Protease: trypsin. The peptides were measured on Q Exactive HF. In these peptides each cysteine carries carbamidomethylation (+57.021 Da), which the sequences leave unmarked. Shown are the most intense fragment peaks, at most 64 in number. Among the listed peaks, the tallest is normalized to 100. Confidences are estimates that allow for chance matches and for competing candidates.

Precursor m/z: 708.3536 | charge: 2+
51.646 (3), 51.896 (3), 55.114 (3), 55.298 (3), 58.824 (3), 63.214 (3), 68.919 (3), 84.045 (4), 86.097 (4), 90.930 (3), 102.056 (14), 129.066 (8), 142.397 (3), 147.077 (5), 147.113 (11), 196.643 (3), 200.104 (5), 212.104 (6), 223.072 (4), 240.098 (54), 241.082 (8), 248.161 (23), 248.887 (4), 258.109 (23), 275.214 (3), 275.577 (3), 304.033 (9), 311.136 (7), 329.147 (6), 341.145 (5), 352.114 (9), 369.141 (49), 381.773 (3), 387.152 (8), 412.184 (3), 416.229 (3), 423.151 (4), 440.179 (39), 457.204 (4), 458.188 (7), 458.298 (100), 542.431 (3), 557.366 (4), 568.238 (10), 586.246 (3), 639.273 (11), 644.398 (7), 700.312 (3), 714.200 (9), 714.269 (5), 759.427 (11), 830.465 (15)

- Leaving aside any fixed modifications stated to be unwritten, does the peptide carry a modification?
  None to report.

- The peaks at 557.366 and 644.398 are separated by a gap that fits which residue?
  The match is serine (S): gap 87.032, residue mass 87.032.

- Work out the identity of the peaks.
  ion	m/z
immonium E-H2O	84.045
immonium L/I	86.097
a1	102.056
y1	147.113
internal AQ	200.104
b2-H2O	240.098
b2-NH3	241.082
y2	248.161
b2	258.109
internal QEA-H2O	311.136
internal QEA	329.147
b3-H2O	369.141
b3	387.152
b4-H2O	440.179
internal QEAQ	457.204
b4	458.188
y4	458.298
y5	557.366
b5-H2O	568.238
b5	586.246
b6-H2O	639.273
y6	644.398
y7	759.427
y8	830.465

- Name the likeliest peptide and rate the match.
  EQEAQADSVPITK, confident, 99%

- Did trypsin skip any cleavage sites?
  No site was missed.

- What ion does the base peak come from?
  Identity of m/z 458.298: y4 - the last 4 residues (PITK), charge 1+.

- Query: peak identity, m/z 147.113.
  The annotation at m/z 147.113 is y1, which stands for the last residue (K), charge 1+.